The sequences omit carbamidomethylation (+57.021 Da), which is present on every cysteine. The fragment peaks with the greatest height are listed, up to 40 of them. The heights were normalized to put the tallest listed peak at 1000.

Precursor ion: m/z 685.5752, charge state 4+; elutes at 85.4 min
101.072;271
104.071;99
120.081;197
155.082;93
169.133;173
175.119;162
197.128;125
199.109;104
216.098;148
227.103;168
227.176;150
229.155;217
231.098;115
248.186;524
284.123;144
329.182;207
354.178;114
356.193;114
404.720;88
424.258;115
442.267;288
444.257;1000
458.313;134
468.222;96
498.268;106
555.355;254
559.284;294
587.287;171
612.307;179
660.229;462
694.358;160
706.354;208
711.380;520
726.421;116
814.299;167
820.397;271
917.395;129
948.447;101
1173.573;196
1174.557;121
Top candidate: AAQQVNVPVPEGCTDPGAQNFDPTAR
Reliability: very likely
Mass error: -0.1 ppm
Explained intensity: 65%
Bonds covered: 10 of 25
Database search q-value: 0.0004
Source protein: Ribulose bisphosphate carboxylase/oxygenase activase, chloroplastic (AXG93_3242s1460, A0A176WIP6)
Residues: 441-466
Species: Marchantia polymorpha
Observed mass: 2738.272 Da
Order not shown by the fragments: A1-V5, P8-D15, P16-A18, P23-A25
Peaks accounted for: [(175.12, "y(1)"), (444.26, "y(4)"), (559.28, "y(5)"), (706.35, "y(6)"), (820.40, "y(7)"), (948.45, "y(8)"), (1173.57, "y(11)"), (587.29, "y(11)++"), (498.27, "b(5)"), (612.31, "b(6)"), (711.38, "b(7)"), (694.36, "b(7)-NH3"), (155.08, "int PG"), (169.13, "int VP-CO"), (197.13, "int VP"), (199.11, "int PT"), (227.10, "int PE"), (284.12, "int PEG"), (354.18, "int PGAQ"), (356.19, "int QQV"), (468.22, "int PGAQN"), (660.23, "int PEGCTD"), (101.07, "Q immonium"), (120.08, "F immonium")]

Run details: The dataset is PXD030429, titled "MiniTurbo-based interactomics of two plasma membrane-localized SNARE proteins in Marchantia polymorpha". In terms of species, the sample is from Marchantia polymorpha. The study sets up miniTurbo-based proximity biotin labelling in the liverwort Marchantia polymorpha, using the plasma membrane SNARE proteins MpSYP12A and MpSYP13B as baits. Streptavidin pulldowns are compared with a Myc co-immunoprecipitation approach to identify candidate interactors of each SNARE. enzyme=trypsin. Run on Q Exactive, fragmented with HCD.